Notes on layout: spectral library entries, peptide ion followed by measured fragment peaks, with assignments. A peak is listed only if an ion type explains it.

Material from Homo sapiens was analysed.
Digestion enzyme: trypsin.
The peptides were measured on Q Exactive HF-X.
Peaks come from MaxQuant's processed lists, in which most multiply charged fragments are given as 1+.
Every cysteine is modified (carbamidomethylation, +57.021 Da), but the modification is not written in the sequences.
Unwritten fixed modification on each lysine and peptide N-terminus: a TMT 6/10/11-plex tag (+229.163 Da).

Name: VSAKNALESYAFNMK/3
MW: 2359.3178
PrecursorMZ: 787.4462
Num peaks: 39
120.081 120 immonium F
136.076 101 immonium Y
230.171 999 tag ion
262.120 22 int FN
301.245 106 a(1)
314.172 26 int ALE
329.240 128 b(1)
376.277 252 y(1)
416.272 45 b(2)
487.309 36 b(3)
507.317 119 y(2)
621.361 128 y(3)
630.383 111 int SAKN
768.430 127 y(4)
816.573 25 a(4)
839.467 111 y(5)
844.568 46 b(4)
930.616 42 a(5)
958.612 150 b(5)
1001.654 145 a(6)
1002.530 41 y(6)
1029.649 257 b(6)
1089.564 70 y(7)
1114.738 77 a(7)
1142.733 166 b(7)
1218.606 50 y(8)
1243.781 55 a(8)
1271.776 284 b(8)
1330.814 50 a(9)
1340.798 62 b(9)-H2O
1358.809 221 b(9)
1493.877 104 a(10)
1503.861 58 b(10)-H2O
1521.874 103 b(10)
1592.909 135 b(11)
1739.978 25 b(12)
1854.018 54 b(13)
2032.100 45 y(14)
2360.327 136 prec
Certainty: 99%

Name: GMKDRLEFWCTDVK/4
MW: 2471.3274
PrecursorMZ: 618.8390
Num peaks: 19
120.081 210 immonium F
133.043 126 immonium C(cam)
159.092 450 immonium W
230.171 999 tag ion
376.277 954 y(1)
475.346 450 y(2)
590.374 236 y(3)
890.520 191 b(4)
1029.597 94 b(5)-NH3
1142.677 105 b(6)-NH3
1260.754 225 a(7)
1271.723 335 b(7)-NH3
1288.748 369 b(7)
1407.822 366 a(8)
1418.789 137 b(8)-NH3
1435.821 220 b(8)
1593.903 544 a(9)
1621.902 208 b(9)
1998.005 448 b(12)
Certainty: 99%

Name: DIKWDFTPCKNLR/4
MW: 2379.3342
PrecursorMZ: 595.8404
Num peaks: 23
112.087 32 immonium R-NH3
120.081 173 immonium F
158.093 40 y(1)-NH3
159.092 60 immonium W
175.119 240 y(1)
230.171 462 tag ion
430.287 36 a(2)
458.282 52 b(2)
729.392 42 int PCKN
772.459 35 int IKWD
787.546 51 a(3)
815.541 134 b(3)
999.563 77 y(6)-NH3
1001.621 43 b(4)
1016.591 214 y(6)
1116.648 692 b(5)
1264.709 414 y(8)
1336.770 44 a(7)
1346.759 40 b(7)-H2O
1364.765 92 b(7)
1565.812 60 y(10)
1979.110 46 b(10)
2380.347 999 prec
Certainty: 99%

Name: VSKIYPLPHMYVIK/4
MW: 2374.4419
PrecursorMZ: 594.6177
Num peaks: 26
104.053 46 immonium M
110.071 146 immonium H
136.076 204 immonium Y
207.125 94 int PH-CO
230.171 367 tag ion
235.120 101 int PH
267.117 38 int MY-CO
295.112 29 int MY
329.239 21 b(1)
366.160 17 int PHM
376.277 278 y(1)
489.361 229 y(2)
588.430 137 y(3)
751.494 163 y(4)
773.530 105 b(3)
858.620 56 a(4)
882.535 99 y(5)
886.615 399 b(4)
1019.596 22 y(6)
1021.685 81 a(5)
1049.679 999 b(5)
1146.732 184 b(6)
1231.821 221 a(7)
1259.817 985 b(7)
1465.933 41 a(9)
1493.925 97 b(9)
Certainty: 99%